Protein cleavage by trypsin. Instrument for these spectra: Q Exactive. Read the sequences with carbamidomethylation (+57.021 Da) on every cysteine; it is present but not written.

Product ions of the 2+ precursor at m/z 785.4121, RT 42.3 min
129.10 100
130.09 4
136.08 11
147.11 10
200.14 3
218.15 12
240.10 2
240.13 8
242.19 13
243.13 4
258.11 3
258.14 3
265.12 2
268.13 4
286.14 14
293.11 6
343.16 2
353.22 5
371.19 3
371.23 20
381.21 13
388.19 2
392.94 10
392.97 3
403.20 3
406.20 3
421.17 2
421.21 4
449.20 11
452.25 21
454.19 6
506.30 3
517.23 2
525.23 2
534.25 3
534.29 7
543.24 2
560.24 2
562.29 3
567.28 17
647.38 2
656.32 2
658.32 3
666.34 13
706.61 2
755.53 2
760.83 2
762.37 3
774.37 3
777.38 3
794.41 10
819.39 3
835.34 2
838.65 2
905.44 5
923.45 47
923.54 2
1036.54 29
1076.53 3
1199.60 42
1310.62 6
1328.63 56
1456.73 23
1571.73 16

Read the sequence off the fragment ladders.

A precursor at m/z 785.4121 with charge 2+ means a neutral mass of 1568.810 Da.

The y-ion series, read from the C-terminus, with a start of 19.018 (water plus a proton):
y1 147.11: +128.09 = K
y2 218.15: +71.04 = A
y3 381.21: +163.06 = Y
y4 452.25: +71.04 = A
y5 567.28: +115.03 = D
y6 666.34: +99.06 = V
y7 794.41: +128.07 = Q
y8 923.45: +129.04 = E
y9 1036.54: +113.09 = L/I
y10 1199.60: +163.06 = Y
y11 1328.63: +129.03 = E
y12 1456.73: +128.10 = K
Gap from the last y ion to MH+: 113.09 = L/I

Stepping through the b ions from the N-terminus, beginning from a proton (1.007):
b2 242.19: +241.18 = tentatively K + L/I, order unknown
b3 371.23: +129.04 = E
b4 534.29: +163.06 = Y
b5 647.38: +113.09 = L/I

Spectrum assigned to IKEYIEQVDAYAK (calc. 1568.809 Da). The ladders do not distinguish L from I.

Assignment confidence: 99%
Matched peaks: y(1)-H2O at 129.10, y(11) at 1328.63, y(8) at 923.45, y(10) at 1199.60, y(9) at 1036.54, y(12) at 1456.73, y(4) at 452.25, b(3) at 371.23, y(5) at 567.28, internal VDA at 286.14, b(2) at 242.19, y(3) at 381.21, y(6) at 666.34, y(2) at 218.15, internal VDAY at 449.20, imm. Y at 136.08, y(7) at 794.41, y(1) at 147.11, internal KE-H2O at 240.13, b(4) at 534.29, y(11)-H2O at 1310.62, internal EY at 293.11, y(8)-H2O at 905.44, b(3)-H2O at 353.22, y(1)-NH3 at 130.09, internal KEY at 421.21, internal IE at 243.13, internal YIEQ at 534.25, internal EQ at 258.11, internal KEY-H2O at 403.20, y(7)-NH3 at 777.38, y(2)-H2O at 200.14, internal EYI at 406.20, a(4) at 506.30, internal IEQ at 371.19, internal KE at 258.14, internal DAYA at 421.17, b(5) at 647.38, internal EQ-H2O at 240.10, internal EY-CO at 265.12, internal EYI-H2O at 388.19, internal QVD at 343.16